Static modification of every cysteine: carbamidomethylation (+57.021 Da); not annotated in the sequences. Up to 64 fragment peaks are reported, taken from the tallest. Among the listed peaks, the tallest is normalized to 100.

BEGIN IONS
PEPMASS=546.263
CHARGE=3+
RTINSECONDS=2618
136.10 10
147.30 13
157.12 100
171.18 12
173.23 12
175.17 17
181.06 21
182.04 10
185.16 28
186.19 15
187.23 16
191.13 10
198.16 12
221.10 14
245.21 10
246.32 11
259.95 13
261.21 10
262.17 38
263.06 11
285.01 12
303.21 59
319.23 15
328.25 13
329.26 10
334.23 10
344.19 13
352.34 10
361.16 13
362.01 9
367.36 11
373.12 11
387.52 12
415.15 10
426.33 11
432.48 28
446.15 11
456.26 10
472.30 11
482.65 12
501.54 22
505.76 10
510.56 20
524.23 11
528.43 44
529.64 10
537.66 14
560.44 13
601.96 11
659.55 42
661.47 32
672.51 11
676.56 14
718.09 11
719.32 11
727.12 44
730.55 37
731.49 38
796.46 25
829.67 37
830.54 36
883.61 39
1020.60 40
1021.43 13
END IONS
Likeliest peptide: AIMTTVHSYTNDQR
Certainty: 99%
Mods: none; Formula: C68H109N21O24S; Calculated mass: 1635.7675 Da; Matched intensity: 33%; Cleavages seen: 8 of 13; From protein: Glyceraldehyde-3-phosphate dehydrogenase (DR_1343, Q9RUP1); Location: 170-183; Organism: Deinococcus radiodurans
Peak identities: 157.12 [a2 or y1-H2O], 303.21 [y2], 727.12 [y12^2], 1020.60 [y8], 883.61 [y7], 661.47 [y11^2], 185.16 [b2], 796.46 [y6], 175.17 [y1], 560.44 [y9^2], 1021.43 [y8+i], 136.10 [Y immonium]

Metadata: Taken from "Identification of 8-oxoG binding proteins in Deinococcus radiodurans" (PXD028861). The sample originates from Deinococcus radiodurans R1 = ATCC 13939 = DSM 20539. The peptides come from proteins digested with trypsin. Peptide fragmentation: HCD. Fragment m/z values are accurate only to about 0.5.